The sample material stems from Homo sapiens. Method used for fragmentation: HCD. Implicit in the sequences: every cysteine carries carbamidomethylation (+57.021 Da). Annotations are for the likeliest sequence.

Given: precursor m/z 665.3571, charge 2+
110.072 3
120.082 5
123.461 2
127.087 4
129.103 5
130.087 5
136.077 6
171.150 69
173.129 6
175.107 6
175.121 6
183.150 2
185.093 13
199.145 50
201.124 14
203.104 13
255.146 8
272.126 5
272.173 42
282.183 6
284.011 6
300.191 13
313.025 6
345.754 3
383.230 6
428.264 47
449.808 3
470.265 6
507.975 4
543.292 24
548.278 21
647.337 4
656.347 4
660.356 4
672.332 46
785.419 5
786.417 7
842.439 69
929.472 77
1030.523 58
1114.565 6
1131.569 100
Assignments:
175.121  y(1)
272.173  y(2)
428.264  y(4)
543.292  y(5)
672.332  y(6)
785.419  y(7)
842.439  y(8)
929.472  y(9)
1030.523  y(10)
1131.569  y(11)
199.145  b(2)
300.191  b(3)
255.146  y(2)-NH3
282.183  b(3)-H2O
383.230  b(4)-H2O
470.265  b(5)-H2O
171.150  a(2)
656.347  precursor-H2O++
173.129  int VT-CO
175.107  int TT-CO
185.093  int TT-H2O
201.124  int VT
203.104  int TT
272.126  int DGV
Assignment: VVTTSGLEDGVPR, firm
Mods: none
Formula: C56H96N16O21
Theoretical neutral mass: 1328.6936 Da
Protein: Intraflagellar transport protein 57 homolog (IFT57, Q9NWB7)
Residues the ladder does not order: G10-V11